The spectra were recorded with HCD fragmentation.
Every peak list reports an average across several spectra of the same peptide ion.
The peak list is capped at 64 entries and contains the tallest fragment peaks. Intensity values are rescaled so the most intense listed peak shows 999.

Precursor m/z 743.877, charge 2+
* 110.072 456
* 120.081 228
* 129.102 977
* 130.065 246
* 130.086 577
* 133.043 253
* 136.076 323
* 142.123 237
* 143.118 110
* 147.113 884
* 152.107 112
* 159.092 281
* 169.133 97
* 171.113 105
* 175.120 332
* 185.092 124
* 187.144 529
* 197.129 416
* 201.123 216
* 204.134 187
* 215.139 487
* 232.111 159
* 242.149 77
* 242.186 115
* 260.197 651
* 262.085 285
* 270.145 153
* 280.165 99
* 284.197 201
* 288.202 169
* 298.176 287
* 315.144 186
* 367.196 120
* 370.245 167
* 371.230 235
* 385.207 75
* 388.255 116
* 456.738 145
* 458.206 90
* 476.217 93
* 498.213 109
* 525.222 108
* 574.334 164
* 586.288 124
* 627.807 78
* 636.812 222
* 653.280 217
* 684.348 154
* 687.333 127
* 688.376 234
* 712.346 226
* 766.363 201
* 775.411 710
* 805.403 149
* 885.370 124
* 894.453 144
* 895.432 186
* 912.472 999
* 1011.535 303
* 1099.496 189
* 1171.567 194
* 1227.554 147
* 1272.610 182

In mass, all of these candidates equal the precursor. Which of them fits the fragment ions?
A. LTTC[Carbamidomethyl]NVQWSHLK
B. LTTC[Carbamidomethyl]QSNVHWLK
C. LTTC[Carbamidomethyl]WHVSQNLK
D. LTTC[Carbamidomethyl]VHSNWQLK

Answer: D

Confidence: 99%
Interpreted peaks:
* 912.472 = y7
* 129.102 = y1-H2O
* 147.113 = y1
* 775.411 = y6
* 260.197 = y2
* 130.086 = y1-NH3
* 187.144 = a2
* 215.139 = b2
* 110.072 = H immonium
* 197.129 = b2-H2O
* 1011.535 = y8
* 298.176 = b3-H2O
* 262.085 = internal TC[Carbamidomethyl]
* 159.092 = W immonium
* 133.043 = C(cam) immonium
* 371.230 = y3-NH3
* 688.376 = y5
* 712.346 = b6
* 636.812 = y10^2
* 1171.567 = y9
* 1099.496 = b9
* 315.144 = internal WQ
* 1272.610 = y10
* 370.245 = y3-H2O
* 574.334 = y4
* 684.348 = a6
* 1227.554 = b10
* 456.738 = y7^2
* 894.453 = y7-H2O
* 687.333 = y11^2
* 586.288 = y9^2
* 388.255 = y3
* 242.186 = y2-H2O
* 498.213 = internal TC[Carbamidomethyl]VH
* 525.222 = internal HSNW
* 476.217 = b4
* 458.206 = b4-H2O
* 627.807 = y10-H2O^2
* 242.149 = internal QL